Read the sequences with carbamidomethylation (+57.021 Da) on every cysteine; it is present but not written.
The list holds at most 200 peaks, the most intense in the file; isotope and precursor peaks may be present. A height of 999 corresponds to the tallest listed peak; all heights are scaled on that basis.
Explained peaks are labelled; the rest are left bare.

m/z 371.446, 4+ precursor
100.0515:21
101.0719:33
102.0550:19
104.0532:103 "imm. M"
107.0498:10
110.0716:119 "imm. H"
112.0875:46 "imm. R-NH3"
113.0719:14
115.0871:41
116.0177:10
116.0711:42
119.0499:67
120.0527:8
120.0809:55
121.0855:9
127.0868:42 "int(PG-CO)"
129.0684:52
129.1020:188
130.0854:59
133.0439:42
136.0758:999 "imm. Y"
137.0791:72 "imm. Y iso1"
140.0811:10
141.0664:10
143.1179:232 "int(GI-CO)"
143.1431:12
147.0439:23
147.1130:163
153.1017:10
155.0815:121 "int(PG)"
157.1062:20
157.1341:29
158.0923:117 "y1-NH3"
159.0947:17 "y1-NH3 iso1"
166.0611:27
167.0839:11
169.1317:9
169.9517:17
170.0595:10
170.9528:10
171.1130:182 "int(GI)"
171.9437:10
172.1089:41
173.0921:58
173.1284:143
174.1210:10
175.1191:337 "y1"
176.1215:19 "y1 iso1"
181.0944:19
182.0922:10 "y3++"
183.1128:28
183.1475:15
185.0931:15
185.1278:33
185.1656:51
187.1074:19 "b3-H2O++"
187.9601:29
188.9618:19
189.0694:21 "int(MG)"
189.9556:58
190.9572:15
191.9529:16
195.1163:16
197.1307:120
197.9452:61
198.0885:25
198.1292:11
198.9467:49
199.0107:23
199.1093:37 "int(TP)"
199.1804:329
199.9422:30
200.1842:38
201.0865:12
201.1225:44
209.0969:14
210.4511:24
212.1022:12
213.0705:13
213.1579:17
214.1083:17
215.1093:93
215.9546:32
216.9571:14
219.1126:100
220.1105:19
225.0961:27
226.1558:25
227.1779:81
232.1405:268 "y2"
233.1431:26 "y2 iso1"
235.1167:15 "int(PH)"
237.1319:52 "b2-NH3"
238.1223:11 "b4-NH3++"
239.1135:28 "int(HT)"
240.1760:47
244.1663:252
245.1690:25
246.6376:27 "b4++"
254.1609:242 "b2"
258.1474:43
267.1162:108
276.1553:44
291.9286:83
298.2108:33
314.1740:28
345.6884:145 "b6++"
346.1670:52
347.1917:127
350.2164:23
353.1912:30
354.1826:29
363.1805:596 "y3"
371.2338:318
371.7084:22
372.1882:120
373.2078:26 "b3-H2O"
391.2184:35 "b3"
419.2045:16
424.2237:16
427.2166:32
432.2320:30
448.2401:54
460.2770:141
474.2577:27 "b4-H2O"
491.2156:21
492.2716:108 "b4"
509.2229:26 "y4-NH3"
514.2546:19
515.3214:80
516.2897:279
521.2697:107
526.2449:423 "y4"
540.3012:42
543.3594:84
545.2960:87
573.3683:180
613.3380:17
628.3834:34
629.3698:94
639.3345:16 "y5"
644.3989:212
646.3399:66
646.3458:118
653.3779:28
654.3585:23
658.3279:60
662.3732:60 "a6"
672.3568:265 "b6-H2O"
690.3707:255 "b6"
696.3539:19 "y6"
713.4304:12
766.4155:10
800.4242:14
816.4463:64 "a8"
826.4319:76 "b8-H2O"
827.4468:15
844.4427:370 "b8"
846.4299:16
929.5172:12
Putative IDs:
#1 RPHTPTPGIYMGR, 99%
Modifications: none | Monoisotopic mass: 1481.7562 Da | Explained intensity: 48% | From protein: Transformer-2 protein homolog beta (Tra2b, P62997) | Taxon: Rattus norvegicus | Neutral mass: 1481.755 Da | Residues the ladder does not order: R1-P2, P5-T6

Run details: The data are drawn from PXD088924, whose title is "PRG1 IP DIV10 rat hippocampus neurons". This one is from Rattus norvegicus. Experimental condition: material: primary hippocampal neurons, immunoprecipitate; time: 10 days in vitro. The digesting enzyme was trypsin. The instrument was Q Exactive HF-X. Peaks come from MaxQuant's processed lists, in which most multiply charged fragments are given as 1+.